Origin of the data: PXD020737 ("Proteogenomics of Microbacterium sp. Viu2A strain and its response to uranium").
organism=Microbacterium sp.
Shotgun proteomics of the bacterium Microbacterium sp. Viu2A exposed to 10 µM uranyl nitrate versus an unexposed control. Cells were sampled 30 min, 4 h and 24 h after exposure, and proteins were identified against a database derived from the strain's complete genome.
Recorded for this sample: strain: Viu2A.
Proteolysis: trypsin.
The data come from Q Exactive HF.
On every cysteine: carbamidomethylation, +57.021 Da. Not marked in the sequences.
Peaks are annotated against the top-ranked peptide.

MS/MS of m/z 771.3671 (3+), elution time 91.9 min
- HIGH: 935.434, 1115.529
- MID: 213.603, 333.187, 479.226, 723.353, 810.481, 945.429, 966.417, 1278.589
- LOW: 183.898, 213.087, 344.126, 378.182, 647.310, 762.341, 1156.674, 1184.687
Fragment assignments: 378.182: y3; 479.226: y4; 723.353: y6; 935.434: y8; 945.429: b9; 1115.529: b11; 1278.589: b12; 213.087: internal PD; 344.126: internal PDM
Top hit: LGHTFACTGLGYVPDMITCAK
Chance of being right: 90%
PTMs: only the fixed ones
Theoretical neutral mass: 2311.0799 Da
Intensity explained: 69%
Bond coverage: 7 of 20
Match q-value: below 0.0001